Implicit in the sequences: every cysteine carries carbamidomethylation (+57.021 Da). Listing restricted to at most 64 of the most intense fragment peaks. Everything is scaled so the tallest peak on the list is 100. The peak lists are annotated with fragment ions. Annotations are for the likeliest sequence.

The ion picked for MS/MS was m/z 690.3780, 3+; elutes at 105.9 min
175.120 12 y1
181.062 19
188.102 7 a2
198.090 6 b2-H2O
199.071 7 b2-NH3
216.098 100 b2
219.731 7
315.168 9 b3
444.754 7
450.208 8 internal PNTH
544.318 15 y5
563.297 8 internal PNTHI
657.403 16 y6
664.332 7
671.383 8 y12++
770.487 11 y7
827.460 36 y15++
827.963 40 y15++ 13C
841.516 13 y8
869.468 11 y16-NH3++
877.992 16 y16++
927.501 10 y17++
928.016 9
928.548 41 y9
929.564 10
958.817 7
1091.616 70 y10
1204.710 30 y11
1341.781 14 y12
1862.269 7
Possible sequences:
- SQVTPNTHIYSALINAAIR, 0.99
Modified residues: none
Elemental formula: C91H149N27O28
Bond coverage: 12 of 18
From protein: Pentatricopeptide repeat-containing protein 1, mitochondrial (PTCD1, O75127)
Neutral mass: 2068.112 Da

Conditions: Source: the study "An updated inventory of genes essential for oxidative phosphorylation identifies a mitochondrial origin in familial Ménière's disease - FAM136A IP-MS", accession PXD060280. The analysed material came from Homo sapiens. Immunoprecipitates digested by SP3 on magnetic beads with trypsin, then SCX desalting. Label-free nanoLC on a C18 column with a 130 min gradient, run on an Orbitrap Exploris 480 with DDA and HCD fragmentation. For digestion, trypsin was used. MS instrument: Orbitrap Exploris 480 | fragmentation: HCD.